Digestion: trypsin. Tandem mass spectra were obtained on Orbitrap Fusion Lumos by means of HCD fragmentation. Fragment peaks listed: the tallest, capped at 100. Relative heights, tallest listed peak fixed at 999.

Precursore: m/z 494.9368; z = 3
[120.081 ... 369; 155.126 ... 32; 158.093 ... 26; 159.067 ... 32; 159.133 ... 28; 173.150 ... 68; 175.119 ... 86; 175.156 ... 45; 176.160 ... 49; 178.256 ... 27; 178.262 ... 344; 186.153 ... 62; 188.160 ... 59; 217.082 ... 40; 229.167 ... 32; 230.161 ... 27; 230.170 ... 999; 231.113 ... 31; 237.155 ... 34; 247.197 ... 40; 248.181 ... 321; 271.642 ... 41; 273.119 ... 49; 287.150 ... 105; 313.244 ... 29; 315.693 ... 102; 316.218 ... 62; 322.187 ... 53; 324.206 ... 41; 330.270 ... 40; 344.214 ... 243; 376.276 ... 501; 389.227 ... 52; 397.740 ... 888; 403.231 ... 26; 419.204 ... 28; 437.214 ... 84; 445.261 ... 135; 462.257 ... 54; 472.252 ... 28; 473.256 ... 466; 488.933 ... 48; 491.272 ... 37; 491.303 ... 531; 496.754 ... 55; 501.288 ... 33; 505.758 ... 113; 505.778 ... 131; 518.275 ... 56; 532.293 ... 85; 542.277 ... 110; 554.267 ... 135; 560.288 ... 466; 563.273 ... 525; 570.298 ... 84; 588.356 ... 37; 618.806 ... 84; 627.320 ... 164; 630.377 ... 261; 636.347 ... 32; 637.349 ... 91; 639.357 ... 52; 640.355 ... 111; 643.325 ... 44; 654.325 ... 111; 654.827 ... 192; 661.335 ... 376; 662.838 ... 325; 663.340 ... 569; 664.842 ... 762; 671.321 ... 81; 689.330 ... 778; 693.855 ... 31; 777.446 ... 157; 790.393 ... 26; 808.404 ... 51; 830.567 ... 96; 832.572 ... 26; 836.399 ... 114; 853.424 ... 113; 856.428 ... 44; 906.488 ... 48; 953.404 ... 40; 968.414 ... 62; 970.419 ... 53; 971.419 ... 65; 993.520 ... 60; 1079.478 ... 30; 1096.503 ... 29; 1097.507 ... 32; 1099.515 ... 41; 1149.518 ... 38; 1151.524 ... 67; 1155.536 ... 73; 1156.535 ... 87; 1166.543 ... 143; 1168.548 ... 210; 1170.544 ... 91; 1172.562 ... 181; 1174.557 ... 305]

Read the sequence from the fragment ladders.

The neutral mass calculated from the precursor m/z 494.9368 and charge 3+ is 1481.789 Da.

b fragments, read from the N-terminus, starting with one proton (1.007):
b1 344.214: +343.207 = N with the terminal +229.16
b2 473.256: +129.042 = E
b3 560.288: +87.032 = S
b4 689.330: +129.042 = E
b5 836.399: +147.069 = F
The whole peptide (MH+ - H2O) lies 628.39 above the last b ion, matching a gap, left open

These singly charged ions give only part of the sequence: [+229.1629]-NESEF<gap 628.39>.

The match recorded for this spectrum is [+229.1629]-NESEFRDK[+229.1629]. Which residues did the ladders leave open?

RDK[+229.1629] accounts for the 628.39 gap (calc. 628.386).
Whole peptide: calculated 1481.788 Da, measured 1481.789.

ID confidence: 0.99
Explained peaks: {"230.17": "intact tag", "397.74": "y4^2", "689.33": "b4", "491.30": "y2", "376.28": "y1", "560.29": "b3", "473.26": "b2", "661.34": "a4", "120.08": "imm F", "630.38": "y3-NH3", "344.21": "b1", "777.45": "y4-NH3", "445.26": "a2", "554.27": "b7^2", "505.78": "y6^2", "836.40": "b5", "542.28": "b3-H2O", "315.69": "y3-NH3^2", "532.29": "a3", "570.30": "y7^2", "671.32": "b4-H2O", "316.22": "a1", "993.52": "y6-NH3", "496.75": "b6^2", "462.26": "y5^2", "389.23": "y4-NH3^2", "808.40": "a5", "906.49": "y5-NH3", "488.93": "prec-H2O^3", "324.21": "y3^2", "217.08": "internal ES", "419.20": "internal FRD"}